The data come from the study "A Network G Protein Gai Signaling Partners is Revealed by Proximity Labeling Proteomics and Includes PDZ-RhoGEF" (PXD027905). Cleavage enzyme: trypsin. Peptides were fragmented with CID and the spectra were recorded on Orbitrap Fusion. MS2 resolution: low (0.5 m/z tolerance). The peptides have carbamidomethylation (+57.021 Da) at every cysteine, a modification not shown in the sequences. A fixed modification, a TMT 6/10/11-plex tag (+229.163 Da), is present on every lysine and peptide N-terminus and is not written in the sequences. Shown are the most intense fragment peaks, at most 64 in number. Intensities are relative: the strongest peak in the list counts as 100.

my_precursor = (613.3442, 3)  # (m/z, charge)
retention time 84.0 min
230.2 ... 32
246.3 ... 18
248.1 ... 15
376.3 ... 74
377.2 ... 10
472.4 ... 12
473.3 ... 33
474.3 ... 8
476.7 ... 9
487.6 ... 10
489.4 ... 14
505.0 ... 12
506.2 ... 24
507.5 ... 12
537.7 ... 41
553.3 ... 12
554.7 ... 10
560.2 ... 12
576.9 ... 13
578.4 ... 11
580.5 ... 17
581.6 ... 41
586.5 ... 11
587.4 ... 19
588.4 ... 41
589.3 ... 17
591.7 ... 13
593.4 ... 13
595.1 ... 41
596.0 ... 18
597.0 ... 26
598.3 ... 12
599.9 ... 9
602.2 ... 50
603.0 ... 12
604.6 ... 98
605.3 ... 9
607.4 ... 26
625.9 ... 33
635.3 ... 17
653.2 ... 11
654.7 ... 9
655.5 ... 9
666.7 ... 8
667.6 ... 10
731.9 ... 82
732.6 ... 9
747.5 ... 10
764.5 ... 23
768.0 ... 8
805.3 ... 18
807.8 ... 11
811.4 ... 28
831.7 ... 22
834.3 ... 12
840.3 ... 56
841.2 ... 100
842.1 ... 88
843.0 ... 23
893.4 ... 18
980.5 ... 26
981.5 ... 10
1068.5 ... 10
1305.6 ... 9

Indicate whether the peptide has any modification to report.
No, nothing to report.

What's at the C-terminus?
K = lysine.

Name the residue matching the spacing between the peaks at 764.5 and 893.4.
Gap 128.9: glutamate (E), residue mass 129.0.

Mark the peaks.
731.9: b(8)(2+) or y(8)(2+) | 376.3: y(1) | 602.2: y(6)(2+) | 588.4: y(3) | 537.7: y(5)(2+) | 473.3: y(4)(2+) | 625.9: b(6)(2+) | 506.2: b(2) | 764.5: b(4) | 246.3: y(2)(2+) | 893.4: b(5) | 589.3: y(3) M+1 | 635.3: b(3)

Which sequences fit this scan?
FEEEEKPDK
Conf.: 99%
Runners-up: none found

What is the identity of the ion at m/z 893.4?
For m/z 893.4, the assignment is b(5): the first 5 residues (FEEEE), charge 1+.

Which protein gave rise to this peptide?
Protein PRRC2B (PRRC2B, Q5JSZ5), residues 1020 to 1028.

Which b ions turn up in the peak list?
b2, b3, b4, b5 and b6.